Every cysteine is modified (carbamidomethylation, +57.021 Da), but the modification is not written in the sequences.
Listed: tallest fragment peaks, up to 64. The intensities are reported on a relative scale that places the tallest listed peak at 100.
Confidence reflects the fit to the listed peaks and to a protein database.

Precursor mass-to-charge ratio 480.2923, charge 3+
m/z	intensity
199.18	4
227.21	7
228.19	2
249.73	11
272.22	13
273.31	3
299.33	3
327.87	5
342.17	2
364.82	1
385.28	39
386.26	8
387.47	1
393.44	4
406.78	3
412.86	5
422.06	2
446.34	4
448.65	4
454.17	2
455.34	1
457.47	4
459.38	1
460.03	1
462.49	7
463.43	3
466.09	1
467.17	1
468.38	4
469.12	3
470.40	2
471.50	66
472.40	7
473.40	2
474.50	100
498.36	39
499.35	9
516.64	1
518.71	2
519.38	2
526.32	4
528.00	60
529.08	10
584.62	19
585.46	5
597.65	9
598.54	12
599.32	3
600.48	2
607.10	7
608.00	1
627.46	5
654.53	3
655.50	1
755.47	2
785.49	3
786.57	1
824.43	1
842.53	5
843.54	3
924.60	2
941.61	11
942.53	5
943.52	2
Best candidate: ILDIATGTGVLIPR
Conf.: secure, 99%
Formula: C65H115N17O19 | Mass error: -0.3 ppm | Intensity explained: 80% | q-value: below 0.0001 | Order not shown by the fragments: D3-A5, P13-R14
Fragment matches: 272.22 -> y(2) | 385.28 -> y(3) | 498.36 -> y(4) | 249.73 -> y(4)(2+) | 299.33 -> y(5)(2+) | 327.87 -> y(6)(2+) | 755.47 -> y(7) | 406.78 -> y(8)(2+) | 457.47 -> y(9)(2+) | 607.10 -> y(12)(2+) | 227.21 -> b(2) | 526.32 -> b(5) | 627.46 -> b(6) | 785.49 -> b(8) | 393.44 -> b(8)(2+) | 842.53 -> b(9) | 941.61 -> b(10) | 471.50 -> b(10)(2+) | 528.00 -> b(11)(2+) | 584.62 -> b(12)(2+) | 412.86 -> b(9)-H2O(2+) | 199.18 -> a(2) | 474.50 -> precursor-H2O(3+) | 386.26 -> y(3) iso1 | 499.35 -> y(4) iso1 | 786.57 -> b(8) iso1 | 843.54 -> b(9) iso1 | 942.53 -> b(10) iso1

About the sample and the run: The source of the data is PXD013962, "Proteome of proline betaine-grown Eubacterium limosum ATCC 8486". The material is from Eubacterium limosum. The sample: strain: ATCC 8486; material: cells; medium: defined medium with 50 mM proline betaine; treatment: growth substrate proline betaine. Peptides were produced with trypsin as the protease. Spectra from Orbitrap Fusion. Expect fragment mass errors of up to 0.5 m/z.